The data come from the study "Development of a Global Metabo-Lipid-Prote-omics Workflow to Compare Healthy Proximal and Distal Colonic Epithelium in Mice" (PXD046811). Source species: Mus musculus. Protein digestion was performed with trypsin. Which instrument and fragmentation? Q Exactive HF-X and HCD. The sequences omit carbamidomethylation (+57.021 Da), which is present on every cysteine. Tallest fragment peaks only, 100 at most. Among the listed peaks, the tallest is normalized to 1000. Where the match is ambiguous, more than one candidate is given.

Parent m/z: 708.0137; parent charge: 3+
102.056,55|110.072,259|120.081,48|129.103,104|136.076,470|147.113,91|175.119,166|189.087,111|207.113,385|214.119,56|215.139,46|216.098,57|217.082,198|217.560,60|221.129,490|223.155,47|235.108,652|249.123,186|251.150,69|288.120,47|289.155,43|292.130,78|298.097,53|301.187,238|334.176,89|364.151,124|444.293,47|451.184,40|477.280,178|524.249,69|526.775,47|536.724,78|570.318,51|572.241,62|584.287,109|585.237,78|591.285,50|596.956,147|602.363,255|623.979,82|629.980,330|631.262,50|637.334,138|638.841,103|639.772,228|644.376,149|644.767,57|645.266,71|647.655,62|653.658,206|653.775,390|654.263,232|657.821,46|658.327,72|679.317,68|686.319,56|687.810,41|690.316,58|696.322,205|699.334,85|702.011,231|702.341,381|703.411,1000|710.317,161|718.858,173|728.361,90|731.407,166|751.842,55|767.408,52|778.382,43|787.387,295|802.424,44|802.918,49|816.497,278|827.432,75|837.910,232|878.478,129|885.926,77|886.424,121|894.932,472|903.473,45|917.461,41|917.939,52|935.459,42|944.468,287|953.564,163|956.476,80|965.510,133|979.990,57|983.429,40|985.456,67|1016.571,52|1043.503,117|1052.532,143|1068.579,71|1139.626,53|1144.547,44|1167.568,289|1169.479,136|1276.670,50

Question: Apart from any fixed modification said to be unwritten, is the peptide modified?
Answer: No, none.

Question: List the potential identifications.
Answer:
1) YAVNTHCHADHITGTGVLR 99%

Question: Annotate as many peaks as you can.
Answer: imm. H = 110.072 | imm. Y = 136.076 | y_1 = 175.119 | a_2 = 207.113 | int. VN = 214.119 | int. IT = 215.139 | int. NT = 216.098 | int. HI-CO = 223.155 | b_2 = 235.108 | int. HI = 251.150 | int. HC = 298.097 | b_3 = 334.176 | y_4 = 444.293 | y_9++ = 477.280 | y_11++ = 570.318 | b_10++ = 585.237 | y_16+++ = 596.956 | y_6 = 602.363 | y_17+++ = 629.980 | y_12++ = 638.841 | b_11-H2O++ = 644.767 | b_11-NH3++ = 645.266 | y_18+++ = 653.658 | b_11++ = 653.775 | a_6 = 658.327 | b_6 = 686.319 | p-H2O+++ = 702.011 | p-NH3+++ = 702.341 | y_7 = 703.411 | b_12++ = 710.317 | y_13++ = 718.858 | b_13-H2O++ = 751.842 | y_14-H2O++ = 778.382 | y_14++ = 787.387 | y_8 = 816.497 | y_15++ = 837.910 | y_16-H2O++ = 885.926 | y_16-NH3++ = 886.424 | y_16++ = 894.932 | y_17-H2O++ = 935.459 | y_17++ = 944.468 | y_9 = 953.564 | y_18++ = 979.990 | y_10 = 1068.579 | y_11 = 1139.626 | b_10 = 1169.479 | y_12 = 1276.670